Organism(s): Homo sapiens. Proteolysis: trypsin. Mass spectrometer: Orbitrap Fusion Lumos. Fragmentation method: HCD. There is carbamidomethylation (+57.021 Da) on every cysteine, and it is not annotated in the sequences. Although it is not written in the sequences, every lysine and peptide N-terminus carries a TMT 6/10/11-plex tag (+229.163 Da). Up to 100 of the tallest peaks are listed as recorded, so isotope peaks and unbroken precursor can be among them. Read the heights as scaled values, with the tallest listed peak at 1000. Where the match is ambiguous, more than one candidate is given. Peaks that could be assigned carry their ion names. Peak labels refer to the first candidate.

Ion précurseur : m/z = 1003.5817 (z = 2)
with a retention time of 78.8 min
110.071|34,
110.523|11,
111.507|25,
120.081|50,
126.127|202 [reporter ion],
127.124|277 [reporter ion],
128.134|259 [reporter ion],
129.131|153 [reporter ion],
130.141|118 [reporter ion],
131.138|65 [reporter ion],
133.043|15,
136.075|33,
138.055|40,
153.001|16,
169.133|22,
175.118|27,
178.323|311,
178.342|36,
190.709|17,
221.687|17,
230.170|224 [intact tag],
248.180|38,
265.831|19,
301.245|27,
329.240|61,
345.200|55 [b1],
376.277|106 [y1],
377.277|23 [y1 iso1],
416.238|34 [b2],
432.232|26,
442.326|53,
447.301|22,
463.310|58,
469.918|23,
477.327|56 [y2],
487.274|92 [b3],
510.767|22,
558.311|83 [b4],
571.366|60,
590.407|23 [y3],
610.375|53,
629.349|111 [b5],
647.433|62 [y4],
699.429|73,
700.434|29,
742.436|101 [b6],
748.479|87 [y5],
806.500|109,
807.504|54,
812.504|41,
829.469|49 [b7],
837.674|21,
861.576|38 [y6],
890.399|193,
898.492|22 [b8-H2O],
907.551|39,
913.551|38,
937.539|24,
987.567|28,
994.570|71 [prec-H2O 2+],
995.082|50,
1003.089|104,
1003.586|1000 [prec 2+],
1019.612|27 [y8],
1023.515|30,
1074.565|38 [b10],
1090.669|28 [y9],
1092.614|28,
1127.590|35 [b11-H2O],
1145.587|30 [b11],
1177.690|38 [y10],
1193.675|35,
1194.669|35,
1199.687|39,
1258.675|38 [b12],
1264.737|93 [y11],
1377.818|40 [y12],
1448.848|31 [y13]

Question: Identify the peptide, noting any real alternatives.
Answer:
- DAAAALSSASALTGLTK	0.99
Likely co-fragmented peptide: VLEQLTGQTPVFSK, charge 2, m/z 1003.09; its peaks: b2 442.326, y2 463.310, b3 571.366, y3 610.375, b4 699.429, y5 806.500, y6 907.551, y9 1193.675, b9 1199.687